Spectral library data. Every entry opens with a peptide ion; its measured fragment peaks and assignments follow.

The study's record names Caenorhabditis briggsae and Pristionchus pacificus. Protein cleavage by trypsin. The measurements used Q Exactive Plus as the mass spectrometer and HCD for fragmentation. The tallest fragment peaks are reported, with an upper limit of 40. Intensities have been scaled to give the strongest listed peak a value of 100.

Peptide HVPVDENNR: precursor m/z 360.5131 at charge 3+
84.045 20 imm E-H2O
84.082 23
86.097 31
87.056 9 imm N
88.040 34 imm D
96.464 7
102.056 35 imm E
110.072 100 imm H
112.088 6 imm R-NH3
129.102 22
133.986 5
136.076 6
147.113 7
153.600 21
175.119 22 y1
185.165 5
201.123 7
203.134 51
209.140 24 a2
210.026 9
217.082 6
237.135 62 b2
272.136 10 y2-NH3
285.127 5
289.162 19 y2
334.187 10 b3
342.166 5
355.521 8
386.178 6 y3-NH3
403.205 37 y3
433.257 24 b4
477.236 6
485.743 9
514.235 14 y4-H2O
515.220 5 y4-NH3
532.248 24 y4
548.285 7 b5
594.228 5
630.251 6 y5-NH3
647.274 20 y5
Est. probability: 0.99